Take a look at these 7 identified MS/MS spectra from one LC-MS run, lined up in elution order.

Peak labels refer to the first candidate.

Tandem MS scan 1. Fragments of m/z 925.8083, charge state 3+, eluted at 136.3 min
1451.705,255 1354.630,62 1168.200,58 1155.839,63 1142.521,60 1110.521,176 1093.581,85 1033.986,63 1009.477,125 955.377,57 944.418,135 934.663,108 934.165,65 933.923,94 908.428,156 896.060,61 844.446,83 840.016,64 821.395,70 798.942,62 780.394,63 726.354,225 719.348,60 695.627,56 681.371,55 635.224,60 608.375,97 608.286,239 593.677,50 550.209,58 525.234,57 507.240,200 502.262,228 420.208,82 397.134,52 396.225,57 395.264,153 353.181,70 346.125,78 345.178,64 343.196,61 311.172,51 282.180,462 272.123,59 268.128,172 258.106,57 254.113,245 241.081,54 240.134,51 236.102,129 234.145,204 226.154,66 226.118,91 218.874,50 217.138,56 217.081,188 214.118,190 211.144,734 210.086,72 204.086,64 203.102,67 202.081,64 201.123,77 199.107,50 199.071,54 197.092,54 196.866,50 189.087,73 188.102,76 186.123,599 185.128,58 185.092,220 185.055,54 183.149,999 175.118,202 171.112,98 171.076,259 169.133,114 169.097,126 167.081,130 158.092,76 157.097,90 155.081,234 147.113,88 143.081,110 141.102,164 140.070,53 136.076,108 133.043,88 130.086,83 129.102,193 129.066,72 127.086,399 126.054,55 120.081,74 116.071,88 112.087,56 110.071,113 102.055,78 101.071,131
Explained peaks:
E immonium: 102.055
y1-H2O: 129.102
y1-NH3: 130.086
y1: 147.113
a2: 186.123
b2-NH3: 197.092
b2: 214.118
y2: 234.145
internal PSS-H2O: 254.113
internal PSS: 272.123
internal PIA: 282.180
b3: 311.172
internal ALGT: 343.196
y3-H2O: 345.178
internal PIAL: 395.264
y4: 420.208
y5: 507.240
y6: 608.286
b6: 608.375
y14++: 726.354
y8: 821.395
y9: 908.428
y10: 1009.477
y11: 1110.521
y14: 1451.705
Candidate: NVPIALGTSTPSSVPLMTTSNVTSGESK (prob. 99%)

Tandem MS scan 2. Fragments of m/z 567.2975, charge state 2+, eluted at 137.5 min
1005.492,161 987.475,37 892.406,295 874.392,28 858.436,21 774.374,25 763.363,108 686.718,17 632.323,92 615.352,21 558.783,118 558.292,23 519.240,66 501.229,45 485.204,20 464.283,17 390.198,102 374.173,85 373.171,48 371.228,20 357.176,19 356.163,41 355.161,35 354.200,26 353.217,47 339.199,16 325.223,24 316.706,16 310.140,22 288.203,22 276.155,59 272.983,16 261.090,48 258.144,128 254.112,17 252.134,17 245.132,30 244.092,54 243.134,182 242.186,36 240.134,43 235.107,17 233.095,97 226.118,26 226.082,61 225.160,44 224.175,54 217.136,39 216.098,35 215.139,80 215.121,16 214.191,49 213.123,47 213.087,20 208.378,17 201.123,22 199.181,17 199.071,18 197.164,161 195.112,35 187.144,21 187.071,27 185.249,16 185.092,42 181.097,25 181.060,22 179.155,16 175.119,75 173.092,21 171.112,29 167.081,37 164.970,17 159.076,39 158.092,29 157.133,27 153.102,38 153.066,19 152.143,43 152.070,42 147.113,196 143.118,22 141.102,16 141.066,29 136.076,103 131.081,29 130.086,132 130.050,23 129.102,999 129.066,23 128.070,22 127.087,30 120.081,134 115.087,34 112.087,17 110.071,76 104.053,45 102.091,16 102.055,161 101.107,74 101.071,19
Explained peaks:
a1: 101.107
E immonium: 102.055
M immonium: 104.053
y1-H2O: 129.102
y1-NH3: 130.086
y1: 147.113
a2: 214.191
b2-H2O: 224.175
b2-NH3: 225.160
b2: 242.186
y2-H2O: 258.144
y2: 276.155
b3-H2O: 353.217
b3-NH3: 354.200
internal IEM-H2O: 356.163
internal LEN: 357.176
b3: 371.228
y3-NH3: 373.171
internal IEM: 374.173
y3: 390.198
y4-H2O: 501.229
y4: 519.240
precursor-H2O++: 558.292
precursor-NH3++: 558.783
b5: 615.352
y5: 632.323
y6: 763.363
b7: 858.436
y7-H2O: 874.392
y7: 892.406
b8: 987.475
y8: 1005.492
Candidate: KIEMLENEK (prob. 99%)

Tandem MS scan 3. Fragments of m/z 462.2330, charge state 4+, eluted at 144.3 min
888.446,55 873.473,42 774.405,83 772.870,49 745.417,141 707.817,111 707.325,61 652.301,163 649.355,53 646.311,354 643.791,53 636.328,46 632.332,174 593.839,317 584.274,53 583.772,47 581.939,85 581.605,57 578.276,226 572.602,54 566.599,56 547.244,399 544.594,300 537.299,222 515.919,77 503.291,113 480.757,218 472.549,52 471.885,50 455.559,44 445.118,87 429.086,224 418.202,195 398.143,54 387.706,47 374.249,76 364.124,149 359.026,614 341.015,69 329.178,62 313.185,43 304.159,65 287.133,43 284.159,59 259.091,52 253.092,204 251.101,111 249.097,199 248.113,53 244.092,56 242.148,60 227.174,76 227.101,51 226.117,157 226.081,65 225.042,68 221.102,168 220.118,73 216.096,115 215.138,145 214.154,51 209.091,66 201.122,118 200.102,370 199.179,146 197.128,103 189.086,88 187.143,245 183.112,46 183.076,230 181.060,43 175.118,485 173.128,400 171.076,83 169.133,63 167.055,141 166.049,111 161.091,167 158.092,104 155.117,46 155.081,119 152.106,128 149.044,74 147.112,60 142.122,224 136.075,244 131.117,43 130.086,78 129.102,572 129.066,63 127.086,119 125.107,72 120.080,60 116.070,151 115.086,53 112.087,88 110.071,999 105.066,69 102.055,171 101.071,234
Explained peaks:
Q immonium: 101.071
E immonium: 102.055
H immonium: 110.071
R-NH3 immonium: 112.087
Y immonium: 136.075
y1-NH3: 158.092
y1: 175.118
a2: 187.143
b2-H2O: 197.128
b2: 215.138
b3-H2O: 284.159
y2-NH3: 287.133
y2: 304.159
internal SLQ: 329.178
y6++: 387.706
y3: 418.202
y13+++: 544.594
y4: 547.244
y14+++: 578.276
y9++: 583.772
y9++ isotope: 584.274
y10-NH3++: 643.791
y5: 646.311
y10++: 652.301
y11-H2O++: 707.325
y11-NH3++: 707.817
y12++: 772.870
y6: 774.405
y7: 888.446
Candidate: LTSLQHDYNKVENER (prob. 99%)
Further peaks fit a co-eluting peptide: AQLLSQLEEAKR [z=3] - b2 200.102, b3 313.185, y3 374.249, y4 503.291, y5 632.332, y6 745.417, y7 873.473

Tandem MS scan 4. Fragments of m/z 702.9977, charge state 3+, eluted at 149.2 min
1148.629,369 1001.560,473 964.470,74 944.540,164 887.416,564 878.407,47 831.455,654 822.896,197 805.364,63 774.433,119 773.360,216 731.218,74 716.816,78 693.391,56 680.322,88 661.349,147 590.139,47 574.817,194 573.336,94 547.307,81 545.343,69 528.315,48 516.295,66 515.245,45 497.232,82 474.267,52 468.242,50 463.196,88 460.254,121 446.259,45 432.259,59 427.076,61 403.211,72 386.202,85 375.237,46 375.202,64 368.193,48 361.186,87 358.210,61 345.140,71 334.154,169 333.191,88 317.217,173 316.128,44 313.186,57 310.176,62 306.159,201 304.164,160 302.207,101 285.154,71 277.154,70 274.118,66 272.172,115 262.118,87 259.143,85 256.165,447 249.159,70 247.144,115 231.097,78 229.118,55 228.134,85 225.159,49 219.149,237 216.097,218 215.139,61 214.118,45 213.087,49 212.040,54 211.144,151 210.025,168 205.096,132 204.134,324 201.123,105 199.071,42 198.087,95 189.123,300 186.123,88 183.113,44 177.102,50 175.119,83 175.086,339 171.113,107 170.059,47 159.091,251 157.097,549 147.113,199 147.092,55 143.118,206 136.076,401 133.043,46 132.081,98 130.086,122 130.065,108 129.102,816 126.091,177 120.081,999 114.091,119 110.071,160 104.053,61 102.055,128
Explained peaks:
E immonium: 102.055
H immonium: 110.071
F immonium: 120.081
y1-H2O: 129.102
y1-NH3: 130.086
Y immonium: 136.076
y1: 147.113
W immonium: 159.091
internal GVQ: 285.154
a2: 306.159
y2: 310.176
b2: 334.154
b3: 463.196
y4: 468.242
y6: 680.322
y13++: 716.816
y14++: 773.360
y15++: 822.896
y16-H2O++: 878.407
y16++: 887.416
y9: 964.470
Candidate: FWEVISDEHGVQPDGTYK (prob. 99%)

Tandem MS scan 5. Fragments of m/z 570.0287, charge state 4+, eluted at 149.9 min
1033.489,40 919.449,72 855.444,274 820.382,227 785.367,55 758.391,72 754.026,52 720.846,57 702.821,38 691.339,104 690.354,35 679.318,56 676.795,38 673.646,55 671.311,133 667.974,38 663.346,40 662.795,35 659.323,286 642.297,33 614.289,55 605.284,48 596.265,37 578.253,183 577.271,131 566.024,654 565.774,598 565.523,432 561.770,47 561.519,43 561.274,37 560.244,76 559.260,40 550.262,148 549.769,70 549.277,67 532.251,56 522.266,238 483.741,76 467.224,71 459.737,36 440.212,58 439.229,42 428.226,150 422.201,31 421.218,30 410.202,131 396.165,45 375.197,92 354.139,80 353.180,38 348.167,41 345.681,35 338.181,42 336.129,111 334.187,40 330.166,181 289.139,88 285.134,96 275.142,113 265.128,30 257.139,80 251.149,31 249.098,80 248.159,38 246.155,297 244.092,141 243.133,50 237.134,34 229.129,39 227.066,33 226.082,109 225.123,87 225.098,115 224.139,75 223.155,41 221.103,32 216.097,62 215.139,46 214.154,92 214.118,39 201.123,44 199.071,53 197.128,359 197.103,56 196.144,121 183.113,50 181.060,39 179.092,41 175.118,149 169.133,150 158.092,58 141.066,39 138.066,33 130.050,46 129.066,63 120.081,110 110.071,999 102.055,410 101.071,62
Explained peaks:
a1: 101.071
E immonium: 102.055
H immonium: 110.071
F immonium: 120.081
y1-NH3: 158.092
internal PV-CO: 169.133
y1: 175.118
internal SH-CO: 197.103
internal PV: 197.128
internal VN: 214.118
a2: 214.154
internal LE-CO: 215.139
internal NE-CO: 216.097
internal HI-CO: 223.155
b2-H2O: 224.139
internal SH: 225.098
b2-NH3: 225.123
internal NE-H2O: 226.082
y2-NH3: 229.129
internal VH: 237.134
internal LE: 243.133
internal NE: 244.092
y2: 246.155
internal HI: 251.149
internal HF-CO: 257.139
internal HF: 285.134
b5-H2O++: 289.139
y5++: 330.166
internal PVH: 334.187
internal ESH-H2O: 336.129
internal SHI: 338.181
b6-H2O++: 345.681
b3-H2O: 353.180
internal ESH: 354.139
y3: 375.197
b7-H2O++: 410.202
y7++: 428.226
b4-H2O: 440.212
b8-H2O++: 459.737
internal LESH: 467.224
y8-H2O++: 483.741
y4: 522.266
y9++: 549.769
precursor-H2O++++: 565.523
precursor-NH3++++: 565.774
precursor-NH3++++ isotope: 566.024
b5-H2O: 577.271
b5-NH3: 578.253
y10-H2O++: 605.284
y10++: 614.289
y5-NH3: 642.297
y5: 659.323
y11-NH3++: 662.795
y11++: 671.311
y17+++: 679.318
b6-H2O: 690.354
b6-NH3: 691.339
b12-H2O++: 702.821
y12++: 720.846
y6: 758.391
y13++: 785.367
b7-NH3: 820.382
y7: 855.444
b8-NH3: 919.449
b9-NH3: 1033.489
Candidate: QLESHIEVNENEPVHFEAR (prob. 99%)

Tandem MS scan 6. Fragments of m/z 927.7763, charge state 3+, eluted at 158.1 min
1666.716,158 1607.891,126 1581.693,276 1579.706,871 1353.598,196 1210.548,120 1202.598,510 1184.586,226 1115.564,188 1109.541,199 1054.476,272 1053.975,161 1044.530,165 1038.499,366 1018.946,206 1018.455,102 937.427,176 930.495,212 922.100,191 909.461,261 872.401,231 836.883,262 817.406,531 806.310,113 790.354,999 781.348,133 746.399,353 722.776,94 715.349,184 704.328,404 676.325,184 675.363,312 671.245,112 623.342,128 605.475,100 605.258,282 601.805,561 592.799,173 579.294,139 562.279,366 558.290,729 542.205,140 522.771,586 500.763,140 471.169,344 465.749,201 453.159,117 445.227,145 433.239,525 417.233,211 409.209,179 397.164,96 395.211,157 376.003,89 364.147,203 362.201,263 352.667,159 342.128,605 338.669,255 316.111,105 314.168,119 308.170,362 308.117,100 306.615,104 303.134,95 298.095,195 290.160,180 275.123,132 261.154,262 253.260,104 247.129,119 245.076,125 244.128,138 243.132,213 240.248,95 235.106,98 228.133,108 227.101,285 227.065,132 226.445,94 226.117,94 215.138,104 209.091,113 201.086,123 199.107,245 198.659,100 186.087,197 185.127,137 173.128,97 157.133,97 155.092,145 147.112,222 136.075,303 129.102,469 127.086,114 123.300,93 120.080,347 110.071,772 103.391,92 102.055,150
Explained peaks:
E immonium: 102.055
H immonium: 110.071
y1-H2O: 129.102
Y immonium: 136.075
y1: 147.112
internal AL-CO: 157.133
internal AL: 185.127
internal NA: 186.087
internal PE-CO: 199.107
internal EA: 201.086
internal PE-H2O: 209.091
internal LE-CO: 215.138
internal ED-H2O: 227.065
internal PE: 227.101
internal LN: 228.133
internal YA: 235.106
internal LE: 243.132
y2-NH3: 244.128
internal ED: 245.076
internal HH-CO: 247.129
y2: 261.154
internal HH: 275.123
b3-H2O: 290.160
internal HC[Carbamidomethyl]: 298.095
b5++: 303.134
b3: 308.170
internal ALE: 314.168
internal DEA: 316.111
internal PED: 342.128
b6++: 352.667
y3: 362.201
internal AEY: 364.147
internal HC[Carbamidomethyl]V: 397.164
b7++: 409.209
a4: 417.233
y4: 433.239
b4: 445.227
b8++: 465.749
internal PEDE: 471.169
b9++: 522.771
internal PEDEA: 542.205
b10++: 558.290
y5: 562.279
b11-H2O++: 592.799
b11++: 601.805
b5: 605.258
internal PEDEAE: 671.245
y6: 675.363
b6: 704.328
y7: 746.399
y14-H2O++: 781.348
y14++: 790.354
b7: 817.406
b15++: 836.883
b16++: 872.401
y8: 909.461
precursor-NH3+++: 922.100
b8: 930.495
b18++: 1018.455
y9: 1038.499
b9: 1044.530
b19++: 1053.975
b19++ isotope: 1054.476
y10: 1109.541
b10: 1115.564
b11-H2O: 1184.586
b11: 1202.598
b22++: 1210.548
y12: 1353.598
y14: 1579.706
y15: 1666.716
Candidate: GIHHC[Carbamidomethyl]VILNASPEDEAEYALEATNK (prob. 99%)

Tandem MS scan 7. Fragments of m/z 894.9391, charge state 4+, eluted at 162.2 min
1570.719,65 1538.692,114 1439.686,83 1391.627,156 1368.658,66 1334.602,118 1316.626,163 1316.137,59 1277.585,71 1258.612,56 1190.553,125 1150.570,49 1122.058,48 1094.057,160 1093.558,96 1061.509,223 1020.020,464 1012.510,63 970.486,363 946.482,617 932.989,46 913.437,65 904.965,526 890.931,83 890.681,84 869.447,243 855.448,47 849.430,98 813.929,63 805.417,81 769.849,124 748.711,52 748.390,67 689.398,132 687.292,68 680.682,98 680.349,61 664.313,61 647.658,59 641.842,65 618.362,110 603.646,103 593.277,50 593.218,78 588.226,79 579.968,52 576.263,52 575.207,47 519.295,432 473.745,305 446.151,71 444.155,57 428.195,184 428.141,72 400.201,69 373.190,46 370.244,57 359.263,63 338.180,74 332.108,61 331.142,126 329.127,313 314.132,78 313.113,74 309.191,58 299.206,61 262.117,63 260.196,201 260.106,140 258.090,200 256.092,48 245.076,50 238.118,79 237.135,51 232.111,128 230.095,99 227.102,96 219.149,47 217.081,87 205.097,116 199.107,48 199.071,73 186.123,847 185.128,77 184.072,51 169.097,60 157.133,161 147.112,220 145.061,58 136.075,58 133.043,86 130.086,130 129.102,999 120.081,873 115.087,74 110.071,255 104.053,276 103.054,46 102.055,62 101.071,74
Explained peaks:
Q immonium: 101.071
E immonium: 102.055
M immonium: 104.053
H immonium: 110.071
F immonium: 120.081
y1-H2O: 129.102
y1-NH3: 130.086
C(cam) immonium: 133.043
Y immonium: 136.075
internal GS: 145.061
y1: 147.112
a2: 157.133
b2: 185.128
internal GK: 186.123
internal ES-H2O: 199.071
internal PE-CO: 199.107
internal FG: 205.097
internal ES: 217.081
internal PE: 227.102
internal PC[Carbamidomethyl]-CO: 230.095
internal VC[Carbamidomethyl]-CO: 232.111
internal HV: 237.135
internal ED: 245.076
internal PC[Carbamidomethyl]: 258.090
internal VC[Carbamidomethyl]: 260.106
y2: 260.196
internal FGG: 262.117
internal LGK: 299.206
internal PES: 314.132
internal PC[Carbamidomethyl]A: 329.127
internal QAM: 331.142
internal SED: 332.108
internal SIH: 338.180
y3: 359.263
b4: 370.244
internal C[Carbamidomethyl]VL: 373.190
internal PC[Carbamidomethyl]AV: 428.195
internal DPC[Carbamidomethyl]A: 444.155
y8++: 473.745
y4: 519.295
internal PESYV: 576.263
b17+++: 579.968
internal PC[Carbamidomethyl]AVC[Carbamidomethyl]: 588.226
b18+++: 603.646
y5: 618.362
b12++: 641.842
b20+++: 680.349
b20+++ isotope: 680.682
internal PC[Carbamidomethyl]AVC[Carbamidomethyl]V: 687.292
y6: 689.398
b14++: 748.390
y14++: 769.849
b16++: 805.417
y7: 849.430
b17++: 869.447
precursor-NH3++++: 890.681
precursor-NH3++++ isotope: 890.931
b18++: 904.965
y8: 946.482
b19++: 970.486
b20++: 1020.020
y9: 1061.509
b21++: 1093.558
b21++ isotope: 1094.057
b22++: 1122.058
b23++: 1150.570
y10: 1190.553
b25++: 1258.612
y11: 1277.585
b26++: 1316.137
y25++: 1316.626
y12: 1334.602
y13: 1391.627
y14: 1538.692
Candidate: ALGKPESYVSIHVNGGQAMVFGGSEDPC[Carbamidomethyl]AVC[Carbamidomethyl]VLK (prob. 99%)

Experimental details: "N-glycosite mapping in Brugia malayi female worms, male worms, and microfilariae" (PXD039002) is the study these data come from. In terms of species, the sample is from Brugia malayi. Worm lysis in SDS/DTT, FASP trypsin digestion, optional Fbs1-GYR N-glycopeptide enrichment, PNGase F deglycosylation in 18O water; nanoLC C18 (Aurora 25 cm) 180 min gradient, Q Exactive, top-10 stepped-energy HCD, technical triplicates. The proteins had been digested by trypsin. Spectrometer: Q Exactive.